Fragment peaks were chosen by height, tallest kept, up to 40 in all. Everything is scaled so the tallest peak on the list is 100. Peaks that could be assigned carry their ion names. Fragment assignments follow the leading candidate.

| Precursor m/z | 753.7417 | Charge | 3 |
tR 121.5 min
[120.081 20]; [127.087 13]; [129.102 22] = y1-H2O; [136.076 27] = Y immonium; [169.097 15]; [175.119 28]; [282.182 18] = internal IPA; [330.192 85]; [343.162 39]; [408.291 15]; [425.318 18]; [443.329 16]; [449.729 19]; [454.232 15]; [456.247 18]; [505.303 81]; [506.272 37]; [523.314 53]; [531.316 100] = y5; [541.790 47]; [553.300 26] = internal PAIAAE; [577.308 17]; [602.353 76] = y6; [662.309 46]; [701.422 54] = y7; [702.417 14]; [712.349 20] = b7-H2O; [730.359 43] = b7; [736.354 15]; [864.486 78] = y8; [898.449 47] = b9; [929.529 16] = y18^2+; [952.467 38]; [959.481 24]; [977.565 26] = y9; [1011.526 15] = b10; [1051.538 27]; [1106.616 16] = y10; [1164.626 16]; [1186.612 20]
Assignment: IAC[Carbamidomethyl]GQSIPAIAAELYVAPSTVK (probable, 90%)
Chemical formula: C101H167N25O31S
Mass error: +2.3 ppm
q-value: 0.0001
Protein's organism: Mycobacterium tuberculosis
Precursor neutral mass: 2258.203 Da
Order taken from the database: I1-G4, Q5-I7, P8-A9, P18-K22

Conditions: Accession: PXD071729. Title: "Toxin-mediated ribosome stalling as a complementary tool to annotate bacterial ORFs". Sample source (organism): Mycobacterium tuberculosis H37Rv. The peptides come from proteins digested with trypsin. The instrument in this experiment was Orbitrap Eclipse.